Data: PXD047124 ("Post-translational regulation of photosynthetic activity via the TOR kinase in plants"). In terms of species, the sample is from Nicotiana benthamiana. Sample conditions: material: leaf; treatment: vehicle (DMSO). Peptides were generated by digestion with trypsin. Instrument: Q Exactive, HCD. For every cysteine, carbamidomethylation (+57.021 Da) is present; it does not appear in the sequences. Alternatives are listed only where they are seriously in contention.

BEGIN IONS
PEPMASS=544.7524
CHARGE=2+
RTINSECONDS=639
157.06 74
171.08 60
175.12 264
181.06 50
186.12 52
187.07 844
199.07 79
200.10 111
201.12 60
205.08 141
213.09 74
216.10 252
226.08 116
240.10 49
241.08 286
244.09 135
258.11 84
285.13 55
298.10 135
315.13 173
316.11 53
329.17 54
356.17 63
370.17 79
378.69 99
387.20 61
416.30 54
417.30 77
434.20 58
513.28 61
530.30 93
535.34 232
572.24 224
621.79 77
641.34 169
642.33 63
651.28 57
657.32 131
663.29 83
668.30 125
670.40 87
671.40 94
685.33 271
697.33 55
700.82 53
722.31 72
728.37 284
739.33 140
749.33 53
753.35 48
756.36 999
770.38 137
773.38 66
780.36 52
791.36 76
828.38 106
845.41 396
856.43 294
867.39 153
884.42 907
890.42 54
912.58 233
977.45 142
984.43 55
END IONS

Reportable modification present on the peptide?
No modification to report.

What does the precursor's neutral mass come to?
That works out to 1087.490 Da: (m/z − 1.00728) × 2.

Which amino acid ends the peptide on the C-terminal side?
G, that is, glycine.

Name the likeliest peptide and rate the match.
NEGRDLAQEG
How sure: 0.99

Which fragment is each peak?
- b7, 756.36
- b8, 884.42
- y2-H2O, 187.07
- y8, 845.41
- a8, 856.43
- a7, 728.37
- b6, 685.33
- a2, 216.10
- b5, 572.24
- y3-H2O, 315.13
- b8-NH3, 867.39
- y2, 205.08
- b7-NH3, 739.33
- y7-H2O, 770.38
- b2, 244.09
- b6-NH3, 668.30
- b2-H2O, 226.08
- int(AQ), 200.10
- y8-NH3, 828.38
- b7²⁺, 378.69
- int(QE), 258.11
- b7-NH3²⁺, 370.17
- b8-NH3²⁺, 434.20
- y3-NH3, 316.11
- int(QE-H2O), 240.10

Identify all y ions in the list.
y2 and y8.

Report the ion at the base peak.
m/z 756.36 is labelled b7, which refers to the first 7 residues (NEGRDLA), charge 1+.